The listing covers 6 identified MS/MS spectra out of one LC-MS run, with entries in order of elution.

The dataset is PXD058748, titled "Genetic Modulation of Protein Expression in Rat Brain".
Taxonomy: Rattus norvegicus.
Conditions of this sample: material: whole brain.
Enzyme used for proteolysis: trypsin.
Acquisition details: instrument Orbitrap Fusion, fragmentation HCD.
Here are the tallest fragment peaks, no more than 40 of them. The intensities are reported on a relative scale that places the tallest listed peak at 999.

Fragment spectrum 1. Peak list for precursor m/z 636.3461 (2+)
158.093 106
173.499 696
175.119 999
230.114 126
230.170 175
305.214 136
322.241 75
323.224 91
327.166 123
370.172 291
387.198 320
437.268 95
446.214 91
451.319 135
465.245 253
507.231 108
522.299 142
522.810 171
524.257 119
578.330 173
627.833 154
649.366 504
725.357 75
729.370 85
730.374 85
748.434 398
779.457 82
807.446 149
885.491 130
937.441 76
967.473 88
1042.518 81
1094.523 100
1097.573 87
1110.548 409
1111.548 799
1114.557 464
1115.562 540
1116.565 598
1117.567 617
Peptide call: (tmtpro)-C(cam)LAVHPDR (near certain)
Monoisotopic mass: 1270.6777 Da
Backbone bonds with an ion: 6 of 7
Explained peaks:
158.093 106 y1-NH3+
173.499 696 none
175.119 999 y1+
230.114 126 none
230.170 175 none
305.214 136 whole tag
322.241 75 none
323.224 91 none
327.166 123 none
370.172 291 y3-NH3+
387.198 320 y3+
437.268 95 none
446.214 91 none
451.319 135 none
465.245 253 b1+
507.231 108 y4-NH3+
522.299 142 none
522.810 171 none
524.257 119 y4+
578.330 173 b2+
627.833 154 parent-NH3++
649.366 504 b3+
725.357 75 none
729.370 85 none
730.374 85 none
748.434 398 b4+
779.457 82 none
807.446 149 y7+
885.491 130 b5+
937.441 76 none
967.473 88 none
1042.518 81 none
1094.523 100 none
1097.573 87 b7+
1110.548 409 none
1111.548 799 none
1114.557 464 none
1115.562 540 none
1116.565 598 none
1117.567 617 none

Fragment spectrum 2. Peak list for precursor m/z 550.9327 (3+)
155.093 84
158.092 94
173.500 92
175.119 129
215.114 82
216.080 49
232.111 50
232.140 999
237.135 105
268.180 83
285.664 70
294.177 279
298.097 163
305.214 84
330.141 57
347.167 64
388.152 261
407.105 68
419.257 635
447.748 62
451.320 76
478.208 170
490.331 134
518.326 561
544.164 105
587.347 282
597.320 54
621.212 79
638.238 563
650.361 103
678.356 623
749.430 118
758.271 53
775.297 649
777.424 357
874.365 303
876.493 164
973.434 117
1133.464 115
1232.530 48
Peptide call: (tmtpro)-NVC(cam)VVHC(cam)MDGR (near certain)
Monoisotopic mass: 1649.7761 Da
Backbone bonds with an ion: 10 of 10
Explained peaks:
155.093 84 none
158.092 94 y1-NH3+
173.500 92 none
175.119 129 y1+
215.114 82 y2-NH3+
216.080 49 none
232.111 50 none
232.140 999 y2+
237.135 105 int. VH
268.180 83 none
285.664 70 none
294.177 279 none
298.097 163 int. HC(cam)
305.214 84 whole tag
330.141 57 y3-NH3+
347.167 64 y3+
388.152 261 y6++
407.105 68 int. C(cam)MD
419.257 635 b1+
447.748 62 none
451.320 76 none
478.208 170 y4+
490.331 134 a2+
518.326 561 b2+
544.164 105 int. HC(cam)MD
587.347 282 none
597.320 54 none
621.212 79 y5-NH3+
638.238 563 y5+
650.361 103 a3+
678.356 623 b3+
749.430 118 a4+
758.271 53 y6-NH3+
775.297 649 y6+
777.424 357 b4+
874.365 303 y7+
876.493 164 b5+
973.434 117 y8+
1133.464 115 y9+
1232.530 48 y10+

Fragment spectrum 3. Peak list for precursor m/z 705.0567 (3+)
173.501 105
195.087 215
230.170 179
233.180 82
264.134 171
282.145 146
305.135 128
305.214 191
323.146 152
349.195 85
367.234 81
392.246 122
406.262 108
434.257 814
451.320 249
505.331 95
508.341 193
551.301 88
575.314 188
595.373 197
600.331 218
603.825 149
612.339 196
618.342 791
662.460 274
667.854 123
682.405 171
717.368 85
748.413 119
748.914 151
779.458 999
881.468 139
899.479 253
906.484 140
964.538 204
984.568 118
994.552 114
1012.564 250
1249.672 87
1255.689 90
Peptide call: (tmtpro)-EPSPPSIHGQPSSGK(tmtpro) (near certain)
Monoisotopic mass: 2112.1461 Da
Backbone bonds with an ion: 11 of 14
Explained peaks:
173.501 105 none
195.087 215 int. HG
230.170 179 none
233.180 82 none
264.134 171 int. PSP-H2O
282.145 146 int. PSP
305.135 128 none
305.214 191 whole tag
323.146 152 int. HGQ
349.195 85 none
367.234 81 none
392.246 122 none
406.262 108 a1+
434.257 814 b1+
451.320 249 y1+
505.331 95 none
508.341 193 y2+
551.301 88 y8++
575.314 188 b8++
595.373 197 y3+
600.331 218 b3-H2O+
603.825 149 b9++
612.339 196 none
618.342 791 b3+
662.460 274 none
667.854 123 b10++
682.405 171 y4+
717.368 85 none
748.413 119 y12++
748.914 151 y12++ 13C
779.458 999 y5+
881.468 139 b6-H2O+
899.479 253 b6+
906.484 140 none
964.538 204 y7+
984.568 118 a7+
994.552 114 b7-H2O+
1012.564 250 b7+
1249.672 87 none
1255.689 90 none

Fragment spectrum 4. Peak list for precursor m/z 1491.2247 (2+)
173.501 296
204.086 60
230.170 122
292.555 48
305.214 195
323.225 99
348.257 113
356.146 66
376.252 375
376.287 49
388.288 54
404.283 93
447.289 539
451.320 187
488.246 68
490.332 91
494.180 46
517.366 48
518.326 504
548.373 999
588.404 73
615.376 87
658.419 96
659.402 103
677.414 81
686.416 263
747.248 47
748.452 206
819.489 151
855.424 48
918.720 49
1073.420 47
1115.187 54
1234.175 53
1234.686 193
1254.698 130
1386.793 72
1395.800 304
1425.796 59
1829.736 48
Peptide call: (tmtpro)-AAAPAPEEEM(ox)DEC(cam)EQALAAEPK(tmtpro) (very likely)
Monoisotopic mass: 2980.4291 Da
Backbone bonds with an ion: 10 of 21
Explained peaks:
173.501 296 none
204.086 60 none
230.170 122 none
292.555 48 none
305.214 195 whole tag
323.225 99 none
348.257 113 a1+
356.146 66 int. PEE
376.252 375 b1+
376.287 49 none
388.288 54 none
404.283 93 none
447.289 539 b2+
451.320 187 y1+
488.246 68 none
490.332 91 a3+
494.180 46 none
517.366 48 none
518.326 504 b3+
548.373 999 y2+
588.404 73 none
615.376 87 b4+
658.419 96 a5+
659.402 103 y3-H2O+
677.414 81 y3+
686.416 263 b5+
747.248 47 int. PEEEM(ox)D
748.452 206 y4+
819.489 151 y5+
855.424 48 none
918.720 49 none
1073.420 47 none
1115.187 54 none
1234.175 53 none
1234.686 193 none
1254.698 130 none
1386.793 72 none
1395.800 304 none
1425.796 59 none
1829.736 48 none

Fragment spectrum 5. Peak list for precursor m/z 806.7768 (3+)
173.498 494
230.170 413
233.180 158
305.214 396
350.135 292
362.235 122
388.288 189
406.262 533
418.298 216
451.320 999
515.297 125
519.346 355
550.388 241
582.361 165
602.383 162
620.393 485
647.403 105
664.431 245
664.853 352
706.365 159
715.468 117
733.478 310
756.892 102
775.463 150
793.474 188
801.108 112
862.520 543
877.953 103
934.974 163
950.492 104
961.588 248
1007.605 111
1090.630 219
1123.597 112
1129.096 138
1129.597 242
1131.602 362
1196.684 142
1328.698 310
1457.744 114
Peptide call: (tmtpro)-TILGAGC(cam)LSNLHDSSHK(tmtpro) (very likely)
Monoisotopic mass: 2417.2982 Da
Backbone bonds with an ion: 4 of 16
Explained peaks:
173.498 494 none
230.170 413 none
233.180 158 none
305.214 396 whole tag
350.135 292 none
362.235 122 none
388.288 189 none
406.262 533 b1+
418.298 216 none
451.320 999 y1+
515.297 125 none
519.346 355 b2+
550.388 241 none
582.361 165 none
602.383 162 none
620.393 485 none
647.403 105 none
664.431 245 none
664.853 352 y9++
706.365 159 none
715.468 117 none
733.478 310 none
756.892 102 none
775.463 150 none
793.474 188 none
801.108 112 parent-NH3+++
862.520 543 none
877.953 103 none
934.974 163 none
950.492 104 y15++
961.588 248 none
1007.605 111 none
1090.630 219 b8+
1123.597 112 none
1129.096 138 none
1129.597 242 none
1131.602 362 none
1196.684 142 none
1328.698 310 y9+
1457.744 114 none

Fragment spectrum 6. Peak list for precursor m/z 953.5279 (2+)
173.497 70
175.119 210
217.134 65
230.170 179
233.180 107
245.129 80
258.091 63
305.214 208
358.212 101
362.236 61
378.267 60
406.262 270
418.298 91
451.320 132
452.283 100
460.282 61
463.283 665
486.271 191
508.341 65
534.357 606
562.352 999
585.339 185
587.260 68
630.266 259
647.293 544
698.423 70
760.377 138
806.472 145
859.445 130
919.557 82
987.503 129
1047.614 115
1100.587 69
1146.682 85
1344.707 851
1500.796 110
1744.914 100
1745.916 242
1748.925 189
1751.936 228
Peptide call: (tmtpro)-TGVPFLQVIPC(cam)SQR (near certain)
Monoisotopic mass: 1905.0467 Da
Backbone bonds with an ion: 9 of 13
Explained peaks:
173.497 70 none
175.119 210 y1+
217.134 65 int. PF-CO
230.170 179 none
233.180 107 none
245.129 80 int. PF
258.091 63 int. PC(cam)
305.214 208 whole tag
358.212 101 int. PFL
362.236 61 none
378.267 60 a1+
406.262 270 b1+
418.298 91 none
451.320 132 none
452.283 100 none
460.282 61 none
463.283 665 b2+
486.271 191 int. PFLQ
508.341 65 none
534.357 606 a3+
562.352 999 b3+
585.339 185 int. PFLQV
587.260 68 none
630.266 259 y5-NH3+
647.293 544 y5+
698.423 70 int. PFLQVI
760.377 138 y6+
806.472 145 b5+
859.445 130 y7+
919.557 82 b6+
987.503 129 y8+
1047.614 115 b7+
1100.587 69 y9+
1146.682 85 b8+
1344.707 851 y11+
1500.796 110 y13+
1744.914 100 none
1745.916 242 none
1748.925 189 none
1751.936 228 none